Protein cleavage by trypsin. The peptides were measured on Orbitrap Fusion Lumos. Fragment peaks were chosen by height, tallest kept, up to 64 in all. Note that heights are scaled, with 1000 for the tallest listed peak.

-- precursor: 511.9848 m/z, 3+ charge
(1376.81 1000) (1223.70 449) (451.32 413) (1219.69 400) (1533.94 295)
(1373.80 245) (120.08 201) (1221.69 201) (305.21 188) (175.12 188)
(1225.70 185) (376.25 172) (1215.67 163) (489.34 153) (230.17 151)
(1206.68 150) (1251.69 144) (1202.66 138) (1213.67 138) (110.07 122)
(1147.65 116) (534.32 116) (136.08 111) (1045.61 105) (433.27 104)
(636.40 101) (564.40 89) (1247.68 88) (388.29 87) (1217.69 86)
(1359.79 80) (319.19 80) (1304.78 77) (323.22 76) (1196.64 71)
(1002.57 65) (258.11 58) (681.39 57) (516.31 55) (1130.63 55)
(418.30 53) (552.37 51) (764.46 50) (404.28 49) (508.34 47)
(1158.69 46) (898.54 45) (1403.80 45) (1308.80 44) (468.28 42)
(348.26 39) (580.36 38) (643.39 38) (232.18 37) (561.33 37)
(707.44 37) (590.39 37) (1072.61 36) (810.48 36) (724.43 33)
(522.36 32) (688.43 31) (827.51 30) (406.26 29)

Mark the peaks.
ion	m/z
y1	175.12
y4	827.51
y5	898.54
y6	1045.61
y7	1158.69
b1	376.25
b2	489.34
b3	636.40
b4	707.44
b5	764.46
y2-NH3	590.39
y4-NH3	810.48
a1	348.26
p	1533.94
F immonium	120.08
Y immonium	136.08
cleaved tag	305.21

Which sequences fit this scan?
(+304.21)-AIFAGYK(+304.21)R
Confidence: 99%